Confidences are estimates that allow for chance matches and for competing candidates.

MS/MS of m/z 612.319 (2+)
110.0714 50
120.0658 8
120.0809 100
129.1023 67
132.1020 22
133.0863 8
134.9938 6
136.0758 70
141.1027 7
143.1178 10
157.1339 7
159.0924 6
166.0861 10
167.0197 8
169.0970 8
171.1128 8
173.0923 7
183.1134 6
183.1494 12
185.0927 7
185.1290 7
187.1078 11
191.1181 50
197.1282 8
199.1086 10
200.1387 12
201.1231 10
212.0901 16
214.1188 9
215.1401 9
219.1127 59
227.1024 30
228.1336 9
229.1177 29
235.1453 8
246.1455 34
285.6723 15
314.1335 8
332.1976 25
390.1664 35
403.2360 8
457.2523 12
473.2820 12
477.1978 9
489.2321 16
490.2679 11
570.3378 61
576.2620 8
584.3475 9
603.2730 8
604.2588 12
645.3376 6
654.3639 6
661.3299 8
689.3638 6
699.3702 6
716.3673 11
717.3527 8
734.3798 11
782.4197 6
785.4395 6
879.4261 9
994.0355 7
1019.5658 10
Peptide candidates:
1. AFLASPEYVNL [confident, 99%]
PTMs: none; Calculated mass: 1222.6234 Da; Bonds covered: 8 of 10; Protein match: Glutathione S-transferase P (GSTP1, P09211); Position in protein: 192-202; Species: Homo sapiens; Observed mass: 1222.623 Da
Annotation: 120.0809 = F immonium | 136.0758 = Y immonium | 219.1127 = b2 | 191.1181 = a2 | 390.1664 = int(PEY) | 246.1455 = y2 | 227.1024 = int(PE) | 229.1177 = y2-NH3 | 332.1976 = b3 | 132.1020 = y1 | 489.2321 = int(PEYV) | 734.3798 = y6 | 716.3673 = b7 | 490.2679 = b5 | 199.1086 = int(PE-CO) | 477.1978 = int(SPEY) | 879.4261 = b8 | 214.1188 = int(VN) | 228.1336 = y2-H2O | 314.1335 = int(SPE) | 717.3527 = y6-NH3 | 403.2360 = b4 | 157.1339 = int(LA-CO) | 185.1290 = int(LA) | 185.0927 = int(SP)

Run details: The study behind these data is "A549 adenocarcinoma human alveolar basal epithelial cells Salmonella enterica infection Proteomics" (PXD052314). The study's record names Escherichia coli and Homo sapiens. Experimental condition: strain: A549; material: cells. A protease was not used on the sample before the peptides were measured. Tandem mass spectra were obtained on Orbitrap Exploris 480 by means of HCD fragmentation.